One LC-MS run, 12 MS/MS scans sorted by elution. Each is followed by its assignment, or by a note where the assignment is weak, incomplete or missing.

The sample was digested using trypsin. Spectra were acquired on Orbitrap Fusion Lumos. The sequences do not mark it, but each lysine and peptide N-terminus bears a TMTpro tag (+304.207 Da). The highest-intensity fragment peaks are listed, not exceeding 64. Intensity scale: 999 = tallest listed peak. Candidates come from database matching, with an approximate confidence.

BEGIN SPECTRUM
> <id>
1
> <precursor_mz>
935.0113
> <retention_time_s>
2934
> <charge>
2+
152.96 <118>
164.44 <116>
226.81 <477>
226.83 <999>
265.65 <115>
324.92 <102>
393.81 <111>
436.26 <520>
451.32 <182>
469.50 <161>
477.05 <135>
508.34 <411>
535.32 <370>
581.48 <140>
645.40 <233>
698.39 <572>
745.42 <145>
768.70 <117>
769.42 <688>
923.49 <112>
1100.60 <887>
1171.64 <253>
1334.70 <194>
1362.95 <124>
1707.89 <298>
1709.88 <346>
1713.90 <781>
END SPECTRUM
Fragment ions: 451.32 is y1, 508.34 is y2, 645.40 is y3, 1100.60 is y7, 1171.64 is y8, 1334.70 is y9, 436.26 is b1, 535.32 is b2, 698.39 is b3, 769.42 is b4
Matches:
#1 MVYAPTQEHGK (confidence 99%)
Mods: only the fixed ones; Chemical formula: C71[13C]14H135N17[15N]4O23S; Theoretical neutral mass: 1868.0111 Da; Precursor error: -1.7 ppm; Order not shown by the fragments: P5-E8

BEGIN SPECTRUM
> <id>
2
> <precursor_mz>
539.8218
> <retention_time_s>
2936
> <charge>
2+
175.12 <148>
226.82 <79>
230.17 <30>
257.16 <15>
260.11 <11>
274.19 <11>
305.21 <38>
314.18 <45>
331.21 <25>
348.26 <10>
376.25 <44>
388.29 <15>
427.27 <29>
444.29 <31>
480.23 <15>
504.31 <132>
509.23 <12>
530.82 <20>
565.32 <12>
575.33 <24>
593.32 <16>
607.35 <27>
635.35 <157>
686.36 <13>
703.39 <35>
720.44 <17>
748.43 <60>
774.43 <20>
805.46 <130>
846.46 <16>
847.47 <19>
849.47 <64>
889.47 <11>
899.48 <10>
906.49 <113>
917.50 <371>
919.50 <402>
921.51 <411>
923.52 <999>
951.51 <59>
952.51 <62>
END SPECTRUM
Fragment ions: 175.12 is y1, 274.19 is y2, 331.21 is y3, 444.29 is y4, 575.33 is y5, 703.39 is y6, 376.25 is b1, 504.31 is b2, 635.35 is b3, 748.43 is b4, 805.46 is b5, 257.16 is y2-NH3, 314.18 is y3-NH3, 427.27 is y4-NH3, 686.36 is y6-NH3, 348.26 is a1, 607.35 is a3, 720.44 is a4, 530.82 is p-H2O(2+), 305.21 is tag ion
Matches:
#1 AQMIGVR (confidence 99%)
Mods: only the fixed ones; Chemical formula: C40[13C]7H84N12[15N]2O12S; Theoretical neutral mass: 1077.6289 Da; Precursor error: +0.1 ppm; Order not shown by the fragments: none

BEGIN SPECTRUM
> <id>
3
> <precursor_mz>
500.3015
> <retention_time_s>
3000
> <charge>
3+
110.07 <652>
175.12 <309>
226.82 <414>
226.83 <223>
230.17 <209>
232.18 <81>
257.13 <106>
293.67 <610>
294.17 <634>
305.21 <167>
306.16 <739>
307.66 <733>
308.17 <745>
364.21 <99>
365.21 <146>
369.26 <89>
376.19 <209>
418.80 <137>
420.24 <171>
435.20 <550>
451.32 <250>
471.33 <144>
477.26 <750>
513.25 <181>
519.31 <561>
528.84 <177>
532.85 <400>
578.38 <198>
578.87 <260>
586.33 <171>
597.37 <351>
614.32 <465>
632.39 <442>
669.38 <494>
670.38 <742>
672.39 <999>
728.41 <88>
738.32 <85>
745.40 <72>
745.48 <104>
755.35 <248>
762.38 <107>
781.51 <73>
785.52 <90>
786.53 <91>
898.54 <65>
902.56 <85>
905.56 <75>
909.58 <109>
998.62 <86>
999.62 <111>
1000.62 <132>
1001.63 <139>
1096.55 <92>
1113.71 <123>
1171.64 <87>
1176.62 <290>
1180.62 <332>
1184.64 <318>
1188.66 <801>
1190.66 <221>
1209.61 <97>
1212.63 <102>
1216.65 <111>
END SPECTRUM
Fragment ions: 175.12 is y1, 306.16 is y2, 435.20 is y3, 762.38 is y6, 369.26 is b1(2+), 418.80 is b2(2+), 532.85 is b4(2+), 597.37 is b5(2+), 305.21 is tag ion
Matches:
#1 KVIDEMR (confidence 75%)
#2 KVLDEMR (confidence 15%)
Further peaks fit a co-eluting peptide: VDLLNQHSNR [z=3] - 376.19 is y3, 513.25 is y4, 519.31 is b2, 632.39 is b3, 745.48 is b4, 755.35 is y6, 1096.55 is y9

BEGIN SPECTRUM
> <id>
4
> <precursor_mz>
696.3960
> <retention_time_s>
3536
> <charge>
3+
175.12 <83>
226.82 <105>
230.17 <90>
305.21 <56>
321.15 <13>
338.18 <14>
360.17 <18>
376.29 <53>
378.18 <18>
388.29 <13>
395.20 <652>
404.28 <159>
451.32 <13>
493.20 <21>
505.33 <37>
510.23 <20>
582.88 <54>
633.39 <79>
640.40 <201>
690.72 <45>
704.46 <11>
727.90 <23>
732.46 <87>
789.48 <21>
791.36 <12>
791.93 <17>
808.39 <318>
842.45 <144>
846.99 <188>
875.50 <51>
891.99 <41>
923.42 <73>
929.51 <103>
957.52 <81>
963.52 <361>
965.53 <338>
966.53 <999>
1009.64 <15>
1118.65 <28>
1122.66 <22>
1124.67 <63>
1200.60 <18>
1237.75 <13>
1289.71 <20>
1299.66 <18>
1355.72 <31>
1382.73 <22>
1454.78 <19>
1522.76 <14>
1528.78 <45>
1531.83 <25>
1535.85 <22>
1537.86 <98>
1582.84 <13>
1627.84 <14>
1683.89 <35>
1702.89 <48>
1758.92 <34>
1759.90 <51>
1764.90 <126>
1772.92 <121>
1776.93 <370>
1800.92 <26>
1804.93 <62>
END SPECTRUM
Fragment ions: 175.12 is y1, 338.18 is y2, 395.20 is y3, 510.23 is y4, 808.39 is y7, 923.42 is y8, 1355.72 is y9, 1454.78 is y10, 727.90 is y10(2+), 1582.84 is y11, 791.93 is y11(2+), 1683.89 is y12, 842.45 is y12(2+), 404.28 is b1, 505.33 is b2, 633.39 is b3, 732.46 is b4, 582.88 is b5(2+), 640.40 is b6(2+), 789.48 is b9(2+), 846.99 is b10(2+), 875.50 is b11(2+), 321.15 is y2-NH3, 378.18 is y3-NH3, 493.20 is y4-NH3, 791.36 is y7-NH3, 376.29 is a1, 704.46 is a4, 690.72 is p-NH3(3+), 305.21 is tag ion
Matches:
#1 VTQVKDLANDGYR (confidence 99%)
Mods: only the fixed ones; Chemical formula: C79[13C]14H153N21[15N]4O28; Theoretical neutral mass: 2086.1668 Da; Precursor error: -0.3 ppm; Order not shown by the fragments: L7-N9

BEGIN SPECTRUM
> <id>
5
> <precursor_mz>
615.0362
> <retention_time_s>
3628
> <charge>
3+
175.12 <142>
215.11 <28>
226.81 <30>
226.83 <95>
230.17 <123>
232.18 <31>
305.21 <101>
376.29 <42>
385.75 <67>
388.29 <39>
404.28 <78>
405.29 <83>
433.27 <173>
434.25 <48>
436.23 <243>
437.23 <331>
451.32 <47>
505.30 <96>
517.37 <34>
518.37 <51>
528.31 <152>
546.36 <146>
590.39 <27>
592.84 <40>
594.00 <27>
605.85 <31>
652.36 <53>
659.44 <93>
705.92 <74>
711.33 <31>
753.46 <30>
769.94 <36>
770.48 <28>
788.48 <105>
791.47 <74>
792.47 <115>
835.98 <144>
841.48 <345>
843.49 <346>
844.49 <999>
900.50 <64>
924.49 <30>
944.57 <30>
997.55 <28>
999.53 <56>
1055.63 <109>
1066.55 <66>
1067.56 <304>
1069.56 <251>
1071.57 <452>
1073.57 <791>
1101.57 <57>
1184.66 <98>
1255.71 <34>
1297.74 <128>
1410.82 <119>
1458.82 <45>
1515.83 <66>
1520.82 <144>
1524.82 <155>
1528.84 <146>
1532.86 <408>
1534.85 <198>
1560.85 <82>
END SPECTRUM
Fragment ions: 175.12 is y1, 770.48 is y3, 385.75 is y3(2+), 1055.63 is y6, 528.31 is y6(2+), 1184.66 is y7, 592.84 is y7(2+), 1297.74 is y8, 1410.82 is y9, 705.92 is y9(2+), 433.27 is b1, 546.36 is b2, 659.44 is b3, 788.48 is b4, 944.57 is b6, 590.39 is y2-NH3, 753.46 is y3-NH3, 305.21 is tag ion
Matches:
#1 QILEGVEYKR (confidence 99%)
Mods: only the fixed ones; Chemical formula: C71[13C]14H141N17[15N]4O23; Theoretical neutral mass: 1842.0860 Da; Precursor error: +0.4 ppm; Order not shown by the fragments: G5-V6, Y8-K9

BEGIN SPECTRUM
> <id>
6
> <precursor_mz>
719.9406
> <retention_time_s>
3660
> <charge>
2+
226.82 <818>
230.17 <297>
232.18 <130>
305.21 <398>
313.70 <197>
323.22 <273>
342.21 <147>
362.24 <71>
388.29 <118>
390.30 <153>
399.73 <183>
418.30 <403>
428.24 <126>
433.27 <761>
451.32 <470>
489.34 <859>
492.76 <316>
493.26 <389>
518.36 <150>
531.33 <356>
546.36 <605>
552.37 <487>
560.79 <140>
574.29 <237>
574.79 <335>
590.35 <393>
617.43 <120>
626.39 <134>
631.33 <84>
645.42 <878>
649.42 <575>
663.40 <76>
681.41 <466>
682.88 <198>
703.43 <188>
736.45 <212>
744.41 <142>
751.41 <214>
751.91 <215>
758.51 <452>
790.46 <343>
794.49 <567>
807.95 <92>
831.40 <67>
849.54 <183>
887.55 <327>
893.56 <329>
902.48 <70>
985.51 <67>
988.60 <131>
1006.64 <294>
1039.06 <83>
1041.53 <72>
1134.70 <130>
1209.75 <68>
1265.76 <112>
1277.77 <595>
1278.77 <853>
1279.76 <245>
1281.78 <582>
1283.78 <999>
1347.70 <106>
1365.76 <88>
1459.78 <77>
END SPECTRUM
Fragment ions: 451.32 is y1, 552.37 is y2, 649.42 is y3, 736.45 is y4, 849.54 is y5, 362.24 is b1, 590.35 is b3, 703.43 is b4, 790.46 is b5, 305.21 is tag ion
Matches:
#1 GLDLSPTK (confidence 99%)
Mods: only the fixed ones; Chemical formula: C52[13C]14H113N11[15N]4O19; Theoretical neutral mass: 1437.8688 Da; Precursor error: -1.5 ppm; Order not shown by the fragments: L2-D3
Further peaks fit a co-eluting peptide: QLVIETK [z=2] - 546.36 is b2, 645.42 is b3, 681.41 is y3, 758.51 is b4, 794.49 is y4, 887.55 is b5, 893.56 is y5, 988.60 is b6, 1006.64 is y6

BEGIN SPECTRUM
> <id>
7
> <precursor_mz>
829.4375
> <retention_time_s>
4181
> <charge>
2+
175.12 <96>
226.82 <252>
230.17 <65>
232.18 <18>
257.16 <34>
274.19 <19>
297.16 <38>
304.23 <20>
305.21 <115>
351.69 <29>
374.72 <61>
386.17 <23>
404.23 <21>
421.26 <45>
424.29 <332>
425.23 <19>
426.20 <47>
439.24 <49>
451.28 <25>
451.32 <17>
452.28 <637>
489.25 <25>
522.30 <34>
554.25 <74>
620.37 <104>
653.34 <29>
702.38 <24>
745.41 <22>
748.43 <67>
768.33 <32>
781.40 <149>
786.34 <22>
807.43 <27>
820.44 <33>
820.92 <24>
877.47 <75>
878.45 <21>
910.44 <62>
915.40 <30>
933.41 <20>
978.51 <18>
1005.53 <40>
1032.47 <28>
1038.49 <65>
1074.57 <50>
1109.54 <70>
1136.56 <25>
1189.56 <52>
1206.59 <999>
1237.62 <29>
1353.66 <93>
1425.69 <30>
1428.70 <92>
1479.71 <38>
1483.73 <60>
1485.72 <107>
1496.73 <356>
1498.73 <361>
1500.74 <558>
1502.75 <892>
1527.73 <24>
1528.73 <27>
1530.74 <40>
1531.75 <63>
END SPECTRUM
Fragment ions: 175.12 is y1, 274.19 is y2, 421.26 is y3, 522.30 is y4, 653.34 is y5, 781.40 is y6, 910.44 is y7, 1038.49 is y8, 1109.54 is y9, 1206.59 is y10, 452.28 is b1, 620.37 is b3, 748.43 is b4, 877.47 is b5, 1005.53 is b6, 1136.56 is b7, 1237.62 is b8, 257.16 is y2-NH3, 404.23 is y3-NH3, 1189.56 is y10-NH3, 424.29 is a1, 820.44 is p-H2O(2+), 820.92 is p-NH3(2+), 297.16 is PAQ internal, 386.17 is QEQ internal, 426.20 is PAQE internal, 554.25 is PAQEQ internal, 305.21 is tag ion
Matches:
#1 FPAQEQMTFVR (confidence 99%)
Mods: only the fixed ones; Chemical formula: C69[13C]7H117N17[15N]2O20S; Theoretical neutral mass: 1656.8619 Da; Precursor error: -0.8 ppm; Order not shown by the fragments: none

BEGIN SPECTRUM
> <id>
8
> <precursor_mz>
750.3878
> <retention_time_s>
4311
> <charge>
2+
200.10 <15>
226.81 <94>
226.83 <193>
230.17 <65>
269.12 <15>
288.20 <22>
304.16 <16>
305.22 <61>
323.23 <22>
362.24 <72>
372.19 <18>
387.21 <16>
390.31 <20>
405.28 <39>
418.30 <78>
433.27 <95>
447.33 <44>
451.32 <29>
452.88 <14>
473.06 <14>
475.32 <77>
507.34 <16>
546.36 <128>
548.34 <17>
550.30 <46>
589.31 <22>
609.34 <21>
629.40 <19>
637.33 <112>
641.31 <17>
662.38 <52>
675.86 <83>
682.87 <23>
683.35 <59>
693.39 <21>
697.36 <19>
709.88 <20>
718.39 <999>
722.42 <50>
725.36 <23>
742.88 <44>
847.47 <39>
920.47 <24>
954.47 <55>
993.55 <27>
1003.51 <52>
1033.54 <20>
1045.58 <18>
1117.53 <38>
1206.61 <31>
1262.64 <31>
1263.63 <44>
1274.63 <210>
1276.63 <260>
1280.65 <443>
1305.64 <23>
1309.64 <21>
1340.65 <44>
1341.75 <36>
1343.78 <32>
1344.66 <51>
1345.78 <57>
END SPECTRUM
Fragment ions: 304.16 is y2, 589.31 is y4, 920.47 is y7, 433.27 is b1, 693.39 is b3, 629.40 is b3-CH4SO, 1033.54 is b6-CH4SO, 405.28 is a1, 718.39 is p-CH4SO(2+), 305.22 is tag ion
Matches:
#1 QM[+15.9949]LMSWVER (confidence 90%)
Mods: oxidation on M2; Chemical formula: C59[13C]7H107N15[15N]2O18S2; Theoretical neutral mass: 1498.7597 Da; Precursor error: +0.9 ppm; Order not shown by the fragments: M4-S5, W6-V7, E8-R9

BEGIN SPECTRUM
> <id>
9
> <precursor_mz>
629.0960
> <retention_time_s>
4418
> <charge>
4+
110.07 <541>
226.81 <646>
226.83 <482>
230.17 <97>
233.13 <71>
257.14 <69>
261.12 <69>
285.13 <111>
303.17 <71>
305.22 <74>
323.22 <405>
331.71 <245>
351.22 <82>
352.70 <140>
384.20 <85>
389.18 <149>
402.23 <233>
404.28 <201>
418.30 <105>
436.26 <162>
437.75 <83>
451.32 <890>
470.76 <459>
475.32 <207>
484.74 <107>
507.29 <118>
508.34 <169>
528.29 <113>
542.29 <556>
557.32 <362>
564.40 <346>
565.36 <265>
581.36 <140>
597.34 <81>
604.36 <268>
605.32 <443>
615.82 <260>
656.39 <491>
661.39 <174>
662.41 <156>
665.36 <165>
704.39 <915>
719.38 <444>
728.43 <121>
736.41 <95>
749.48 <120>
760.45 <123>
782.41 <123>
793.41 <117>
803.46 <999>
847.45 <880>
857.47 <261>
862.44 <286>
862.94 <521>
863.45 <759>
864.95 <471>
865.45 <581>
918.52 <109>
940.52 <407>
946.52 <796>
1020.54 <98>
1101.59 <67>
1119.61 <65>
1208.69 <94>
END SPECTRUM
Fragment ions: 451.32 is y1, 564.40 is y2, 749.48 is y4, 1208.69 is y8, 605.32 is b3, 704.39 is b4, 803.46 is b5, 847.45 is y13-NH3(2+), 946.52 is y15-NH3(2+), 857.47 is b6-NH3, 1101.59 is b9-H2O, 389.18 is PYQ internal, 305.22 is tag ion
Matches:
#1 NEGVVASSAWPYQANALK (confidence 90%)
Mods: only the fixed ones; Chemical formula: C101[13C]14H179N25[15N]4O33; Theoretical neutral mass: 2512.3571 Da; Precursor error: -0.9 ppm; Order not shown by the fragments: N1-G3, A6-W10, P11-A14, N15-A16

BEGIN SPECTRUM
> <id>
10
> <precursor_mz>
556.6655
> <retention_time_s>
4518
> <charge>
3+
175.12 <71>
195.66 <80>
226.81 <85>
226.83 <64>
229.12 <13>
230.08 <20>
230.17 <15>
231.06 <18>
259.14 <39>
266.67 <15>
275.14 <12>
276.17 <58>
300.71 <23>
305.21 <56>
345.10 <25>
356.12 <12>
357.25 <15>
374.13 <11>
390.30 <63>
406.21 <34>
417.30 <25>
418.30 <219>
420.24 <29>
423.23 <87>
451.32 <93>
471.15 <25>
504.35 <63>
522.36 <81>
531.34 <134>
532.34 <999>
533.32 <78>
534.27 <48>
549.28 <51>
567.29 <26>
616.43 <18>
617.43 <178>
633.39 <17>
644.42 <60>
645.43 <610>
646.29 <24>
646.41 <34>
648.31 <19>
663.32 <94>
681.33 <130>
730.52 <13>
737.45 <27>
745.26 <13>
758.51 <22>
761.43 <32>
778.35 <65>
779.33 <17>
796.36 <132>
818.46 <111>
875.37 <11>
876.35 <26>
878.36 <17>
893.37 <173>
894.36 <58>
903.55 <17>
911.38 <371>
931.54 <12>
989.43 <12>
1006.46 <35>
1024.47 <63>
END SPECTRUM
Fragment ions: 451.32 is y1, 522.36 is y2, 737.45 is y4, 420.24 is b1, 533.32 is b2, 646.41 is b3, 761.43 is b4, 818.46 is b5, 931.54 is b6, 504.35 is y2-H2O, 633.39 is y3-NH3, 903.55 is a6, 305.21 is tag ion
Matches:
#1 DLLDGLSQAK (confidence 90%)
Mods: only the fixed ones; Chemical formula: C61[13C]14H128N14[15N]4O23; Theoretical neutral mass: 1666.9751 Da; Precursor error: -0.2 ppm; Order not shown by the fragments: S7-Q8

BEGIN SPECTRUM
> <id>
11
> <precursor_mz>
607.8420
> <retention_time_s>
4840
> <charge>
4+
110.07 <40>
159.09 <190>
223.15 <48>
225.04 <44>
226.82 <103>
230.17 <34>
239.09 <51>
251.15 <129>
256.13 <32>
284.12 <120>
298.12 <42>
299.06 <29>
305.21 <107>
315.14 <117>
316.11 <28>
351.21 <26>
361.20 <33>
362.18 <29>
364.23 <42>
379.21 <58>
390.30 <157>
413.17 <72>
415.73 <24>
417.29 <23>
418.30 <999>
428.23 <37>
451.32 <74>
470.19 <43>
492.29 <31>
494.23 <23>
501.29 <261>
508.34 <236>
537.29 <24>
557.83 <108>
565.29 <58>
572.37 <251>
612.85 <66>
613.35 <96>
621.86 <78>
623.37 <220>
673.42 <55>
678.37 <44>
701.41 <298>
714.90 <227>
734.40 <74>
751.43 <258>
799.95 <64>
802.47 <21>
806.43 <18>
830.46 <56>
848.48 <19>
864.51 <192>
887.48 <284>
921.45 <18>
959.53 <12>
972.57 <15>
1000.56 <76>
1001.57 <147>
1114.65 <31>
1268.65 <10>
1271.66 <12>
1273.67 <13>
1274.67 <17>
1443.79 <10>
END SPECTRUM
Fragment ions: 451.32 is y1, 508.34 is y2, 623.37 is y3, 751.43 is y4, 864.51 is y5, 1001.57 is y6, 501.29 is y6(2+), 1114.65 is y7, 557.83 is y7(2+), 621.86 is y8(2+), 714.90 is y9(2+), 799.95 is y11(2+), 418.30 is b1, 572.37 is b3, 701.41 is b4, 830.46 is b5, 887.48 is b6, 1000.56 is b7, 734.40 is y4-NH3, 612.85 is y8-H2O(2+), 613.35 is y8-NH3(2+), 390.30 is a1, 673.42 is a4, 972.57 is a7, 223.15 is IH-CO internal, 251.15 is IH internal, 284.12 is PGE internal, 315.14 is WQ internal, 316.11 is GEE internal, 364.23 is IHL internal, 379.21 is QIH internal, 413.17 is PGEE internal, 428.23 is LWQ internal, 470.19 is PGEEG internal, 492.29 is QIHL internal, 494.23 is HLQD internal, 565.29 is WQIH internal, 110.07 is immonium H, 159.09 is immonium W, 305.21 is tag ion
Matches:
#1 LPGEEGLWQIHLQDGK (confidence 99%)
Mods: only the fixed ones; Chemical formula: C98[13C]14H176N24[15N]4O31; Theoretical neutral mass: 2427.3407 Da; Precursor error: -0.8 ppm; Order not shown by the fragments: P2-G3

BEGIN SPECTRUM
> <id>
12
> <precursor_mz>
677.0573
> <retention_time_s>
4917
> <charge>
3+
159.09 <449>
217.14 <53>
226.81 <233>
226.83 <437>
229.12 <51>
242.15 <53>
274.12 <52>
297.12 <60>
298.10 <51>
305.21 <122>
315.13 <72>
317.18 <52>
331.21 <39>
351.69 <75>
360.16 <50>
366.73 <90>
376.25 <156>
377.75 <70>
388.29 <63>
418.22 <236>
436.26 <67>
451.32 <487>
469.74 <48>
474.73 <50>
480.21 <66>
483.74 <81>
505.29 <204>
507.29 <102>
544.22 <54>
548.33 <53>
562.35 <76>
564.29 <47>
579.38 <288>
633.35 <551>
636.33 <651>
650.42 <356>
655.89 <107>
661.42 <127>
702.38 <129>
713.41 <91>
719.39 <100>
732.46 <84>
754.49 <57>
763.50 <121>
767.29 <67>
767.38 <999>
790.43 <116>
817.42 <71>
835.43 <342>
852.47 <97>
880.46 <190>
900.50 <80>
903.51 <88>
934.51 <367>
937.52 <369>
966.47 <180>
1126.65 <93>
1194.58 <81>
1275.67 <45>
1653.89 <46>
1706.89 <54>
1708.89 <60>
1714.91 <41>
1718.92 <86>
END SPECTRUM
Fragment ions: 754.49 is y3, 377.75 is y3(2+), 1126.65 is y7, 655.89 is y9(2+), 713.41 is y10(2+), 376.25 is b1, 719.39 is b4, 790.43 is b5, 903.51 is b6, 1275.67 is b10, 305.21 is tag ion
Matches:
#1 ALDDAIASVDKFR (confidence 90%)
Mods: only the fixed ones; Chemical formula: C78[13C]14H151N19[15N]4O27; Theoretical neutral mass: 2028.1501 Da; Precursor error: -0.0 ppm; Order not shown by the fragments: L2-D3, A7-D10, K11-R13